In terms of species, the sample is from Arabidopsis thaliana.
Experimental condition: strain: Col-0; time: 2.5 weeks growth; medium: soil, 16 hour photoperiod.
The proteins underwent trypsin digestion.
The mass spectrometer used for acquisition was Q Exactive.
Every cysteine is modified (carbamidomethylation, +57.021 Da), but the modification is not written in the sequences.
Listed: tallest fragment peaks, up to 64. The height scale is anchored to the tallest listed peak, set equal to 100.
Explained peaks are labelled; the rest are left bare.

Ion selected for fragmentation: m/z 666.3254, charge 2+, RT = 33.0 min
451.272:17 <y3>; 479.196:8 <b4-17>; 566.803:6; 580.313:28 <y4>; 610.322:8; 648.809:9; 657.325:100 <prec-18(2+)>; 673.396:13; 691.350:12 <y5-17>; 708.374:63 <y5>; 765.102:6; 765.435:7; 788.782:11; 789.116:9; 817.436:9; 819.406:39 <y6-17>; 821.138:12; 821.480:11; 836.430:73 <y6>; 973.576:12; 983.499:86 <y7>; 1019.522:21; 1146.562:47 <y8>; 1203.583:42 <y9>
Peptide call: QGYFQQEIYR
Assignment confidence: almost certain
Modified residues: none
Calculated monoisotopic mass: 1330.6306 Da
Mass error: +4.2 ppm
Bond coverage: 7 of 9
From protein: Photosystem II CP47 reaction center protein (psbB, P56777)
Position in protein: 277-286
Taxon: Arabidopsis thaliana
Measured neutral mass: 1330.636 Da
Cleavage: one end was not made by the enzyme